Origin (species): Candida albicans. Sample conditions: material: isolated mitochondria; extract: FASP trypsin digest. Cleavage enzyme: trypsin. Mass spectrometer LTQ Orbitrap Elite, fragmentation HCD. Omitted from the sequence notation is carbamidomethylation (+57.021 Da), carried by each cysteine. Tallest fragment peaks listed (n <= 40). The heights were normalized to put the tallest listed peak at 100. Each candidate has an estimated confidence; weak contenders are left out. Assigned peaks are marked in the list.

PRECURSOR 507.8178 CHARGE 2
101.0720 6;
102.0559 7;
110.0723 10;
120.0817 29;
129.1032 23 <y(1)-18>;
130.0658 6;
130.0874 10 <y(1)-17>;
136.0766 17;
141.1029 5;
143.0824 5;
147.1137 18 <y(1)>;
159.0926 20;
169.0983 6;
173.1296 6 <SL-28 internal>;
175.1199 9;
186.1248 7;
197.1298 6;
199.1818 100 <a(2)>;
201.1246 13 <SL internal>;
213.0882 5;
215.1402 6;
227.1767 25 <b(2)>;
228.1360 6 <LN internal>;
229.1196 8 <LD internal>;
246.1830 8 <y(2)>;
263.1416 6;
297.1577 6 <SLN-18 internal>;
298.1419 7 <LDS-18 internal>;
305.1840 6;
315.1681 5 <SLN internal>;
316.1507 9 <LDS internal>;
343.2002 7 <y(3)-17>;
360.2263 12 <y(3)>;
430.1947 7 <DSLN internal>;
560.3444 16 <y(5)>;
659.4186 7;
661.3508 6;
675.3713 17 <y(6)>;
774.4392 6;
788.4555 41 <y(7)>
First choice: LILDSLNVK
How sure: 99%
Other candidates: none close
Modified residues: none
Chemical formula: C46H83N11O14
Theoretical neutral mass: 1013.6121 Da
Mass error: +8.8 ppm
Matched intensity: 66%
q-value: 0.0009
Source protein: Homoserine O-acetyltransferase (MET2, Q5A948)
Position in protein: 137-145
Neutral mass: 1013.621 Da